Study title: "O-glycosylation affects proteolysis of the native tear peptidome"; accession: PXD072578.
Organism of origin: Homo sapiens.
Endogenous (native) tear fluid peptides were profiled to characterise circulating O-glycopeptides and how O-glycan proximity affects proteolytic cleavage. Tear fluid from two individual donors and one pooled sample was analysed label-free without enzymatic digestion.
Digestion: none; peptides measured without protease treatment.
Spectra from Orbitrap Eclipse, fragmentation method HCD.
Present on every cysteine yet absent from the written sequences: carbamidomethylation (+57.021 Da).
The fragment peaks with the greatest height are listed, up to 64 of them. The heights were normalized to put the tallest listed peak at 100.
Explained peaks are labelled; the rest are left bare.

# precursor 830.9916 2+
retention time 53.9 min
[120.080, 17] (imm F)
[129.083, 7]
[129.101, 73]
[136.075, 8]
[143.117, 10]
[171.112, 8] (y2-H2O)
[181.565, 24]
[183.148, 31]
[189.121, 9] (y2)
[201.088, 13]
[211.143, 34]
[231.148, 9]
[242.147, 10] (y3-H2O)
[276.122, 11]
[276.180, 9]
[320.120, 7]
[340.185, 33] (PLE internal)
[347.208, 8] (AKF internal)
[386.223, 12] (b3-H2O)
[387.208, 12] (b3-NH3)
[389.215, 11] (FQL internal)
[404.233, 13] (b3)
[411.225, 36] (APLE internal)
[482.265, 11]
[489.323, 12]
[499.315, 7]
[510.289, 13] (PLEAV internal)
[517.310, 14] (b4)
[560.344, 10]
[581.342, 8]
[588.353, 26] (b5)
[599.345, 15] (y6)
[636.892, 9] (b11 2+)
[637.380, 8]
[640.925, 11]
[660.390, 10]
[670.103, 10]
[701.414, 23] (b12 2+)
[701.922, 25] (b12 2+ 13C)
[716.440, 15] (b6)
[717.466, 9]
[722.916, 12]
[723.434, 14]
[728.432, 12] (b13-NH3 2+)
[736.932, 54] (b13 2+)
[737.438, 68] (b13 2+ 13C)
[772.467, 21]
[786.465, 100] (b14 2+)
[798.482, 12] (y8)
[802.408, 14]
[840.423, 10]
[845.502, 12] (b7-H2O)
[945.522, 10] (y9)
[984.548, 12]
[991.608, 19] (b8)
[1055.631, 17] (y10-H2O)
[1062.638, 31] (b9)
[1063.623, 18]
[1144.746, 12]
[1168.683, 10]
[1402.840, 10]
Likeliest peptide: KFQLAKFKAPLEAVA (firm, 99%)
PTMs: none | Elemental formula: C80H129N19O19 | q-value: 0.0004 | Source protein: Secretoglobin family 1D member 1 (SCGB1D1, O95968) | Protein positions: 43-57 | Observed mass: 1659.969 Da | Order taken from the database: K1-Q3, P10-L11